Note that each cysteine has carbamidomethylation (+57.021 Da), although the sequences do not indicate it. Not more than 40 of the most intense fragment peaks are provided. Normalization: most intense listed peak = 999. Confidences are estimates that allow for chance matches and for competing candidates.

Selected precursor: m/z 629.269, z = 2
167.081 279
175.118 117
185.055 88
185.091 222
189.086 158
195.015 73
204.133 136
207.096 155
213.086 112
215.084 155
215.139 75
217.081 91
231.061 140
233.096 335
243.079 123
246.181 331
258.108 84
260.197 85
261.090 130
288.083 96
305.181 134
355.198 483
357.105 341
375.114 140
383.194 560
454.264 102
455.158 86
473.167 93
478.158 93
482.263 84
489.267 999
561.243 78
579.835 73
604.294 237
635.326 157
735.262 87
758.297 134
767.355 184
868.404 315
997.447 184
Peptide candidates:
1. EMETYDPSTGK: 99%
Modifications: none
Elemental formula: C52H80N12O22S
Monoisotopic mass: 1256.5231 Da
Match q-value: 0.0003
Source protein: Alkyl hydroperoxide reductase C (ahpC1, O66779)
Position in protein: 26-36
Precursor neutral mass: 1256.523 Da
Order not shown by the fragments: E1-M2, P7-S8, G10-K11
What each peak is: 204.133 -> y2, 305.181 -> y3, 489.267 -> y5, 604.294 -> y6, 767.355 -> y7, 868.404 -> y8, 997.447 -> y9, 261.090 -> b2, 243.079 -> b2-18, 473.167 -> b4-18, 233.096 -> a2

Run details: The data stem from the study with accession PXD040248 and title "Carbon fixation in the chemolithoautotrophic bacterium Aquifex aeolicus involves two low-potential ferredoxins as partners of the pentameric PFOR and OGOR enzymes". The biological source of the sample is Aquifex aeolicus. Recorded for this sample: strain: VF5; material: cells; medium: SME mineral medium with thiosulfate under H2/CO2; time: late exponential phase; extract: total protein extract (5% SDS), S-Trap digestion. Enzyme used for proteolysis: trypsin. Instrument: Q Exactive; fragmentation: HCD.